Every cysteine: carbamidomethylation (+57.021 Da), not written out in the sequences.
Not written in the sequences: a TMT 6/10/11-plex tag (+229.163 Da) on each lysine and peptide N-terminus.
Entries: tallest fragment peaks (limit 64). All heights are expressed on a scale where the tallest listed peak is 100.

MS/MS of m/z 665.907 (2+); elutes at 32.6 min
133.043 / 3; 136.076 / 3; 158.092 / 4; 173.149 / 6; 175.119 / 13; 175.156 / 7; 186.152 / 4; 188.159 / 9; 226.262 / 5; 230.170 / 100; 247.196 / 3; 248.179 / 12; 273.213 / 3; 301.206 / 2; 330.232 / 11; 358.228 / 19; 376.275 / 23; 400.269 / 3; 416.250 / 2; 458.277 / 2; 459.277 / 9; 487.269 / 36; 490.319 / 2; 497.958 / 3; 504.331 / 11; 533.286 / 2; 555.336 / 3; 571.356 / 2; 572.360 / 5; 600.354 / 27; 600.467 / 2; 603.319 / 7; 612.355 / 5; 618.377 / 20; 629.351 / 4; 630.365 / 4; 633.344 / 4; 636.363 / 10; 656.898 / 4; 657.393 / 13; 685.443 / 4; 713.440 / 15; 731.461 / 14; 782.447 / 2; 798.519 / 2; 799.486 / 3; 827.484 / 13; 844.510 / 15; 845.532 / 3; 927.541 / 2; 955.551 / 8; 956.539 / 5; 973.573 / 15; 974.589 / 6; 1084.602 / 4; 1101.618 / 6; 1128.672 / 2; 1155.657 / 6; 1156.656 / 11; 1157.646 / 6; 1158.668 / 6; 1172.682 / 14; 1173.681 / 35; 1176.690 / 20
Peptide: QELLNQK
Assignment confidence: very high
Could also be: n/a
Modified residues: only the fixed ones
Calculated mass: 1329.8022 Da
Backbone bonds with an ion: 6 of 6
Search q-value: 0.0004
From protein: Intersectin-2 (ITSN2, Q9NZM3)
Organism: Homo sapiens
Order not fixed by the main ion series: none
Peak identities:
- 376.28: y1
- 504.33: y2
- 618.38: y3
- 731.46: y4
- 358.23: b1
- 487.27: b2
- 600.35: b3
- 713.44: b4
- 827.48: b5
- 330.23: a1
- 459.28: a2
- 572.36: a3
- 685.44: a4
- 799.49: a5
- 656.90: parent-H2O++
- 657.39: parent-NH3++
- 230.17: whole tag

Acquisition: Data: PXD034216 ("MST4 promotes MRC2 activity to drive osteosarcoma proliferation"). The sample material stems from Homo sapiens. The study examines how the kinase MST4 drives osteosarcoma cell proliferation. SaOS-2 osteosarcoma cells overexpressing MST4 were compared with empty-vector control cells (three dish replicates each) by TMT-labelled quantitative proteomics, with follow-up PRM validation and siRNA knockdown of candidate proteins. The sample: strain: SaOS-2; material: osteosarcoma cells; tmt mix: MST4 overexpression and empty vector control, three replicates each. The digesting enzyme was trypsin. Acquired on Orbitrap Fusion with HCD.